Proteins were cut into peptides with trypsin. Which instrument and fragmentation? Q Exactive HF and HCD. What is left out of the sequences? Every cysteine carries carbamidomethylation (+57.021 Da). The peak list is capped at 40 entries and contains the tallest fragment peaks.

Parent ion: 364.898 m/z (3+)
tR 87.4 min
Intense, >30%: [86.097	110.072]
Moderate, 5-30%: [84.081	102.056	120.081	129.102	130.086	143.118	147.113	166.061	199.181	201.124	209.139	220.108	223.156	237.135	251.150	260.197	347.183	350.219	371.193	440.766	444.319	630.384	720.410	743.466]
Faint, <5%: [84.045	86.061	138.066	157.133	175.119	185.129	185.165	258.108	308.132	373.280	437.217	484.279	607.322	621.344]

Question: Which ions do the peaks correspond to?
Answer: 147.113 is y1, 260.197 is y2, 373.280 is y3, 444.319 is y4, 630.384 is y6, 743.466 is y7, 440.766 is y8++, 350.219 is b3, 720.410 is b7, 129.102 is y1-H2O, 130.086 is y1-NH3, 185.165 is a2, 157.133 is int(AL-CO), 185.129 is int(AL), 209.139 is int(VH-CO), 223.156 is int(HL-CO), 237.135 is int(VH), 251.150 is int(HL), 258.108 is int(GEA), 371.193 is int(LGEA), 437.217 is int(HLGE), 84.045 is E-H2O immonium, 84.081 is K-NH3 immonium, 86.097 is L/I immonium, 102.056 is E immonium, 110.072 is H immonium

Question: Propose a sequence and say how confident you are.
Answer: LVHLGEALIK
Confidence in the match: very strong, 99%
Close rivals: none

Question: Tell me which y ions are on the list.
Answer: y1, y2, y3, y4, y6, y7 and y8.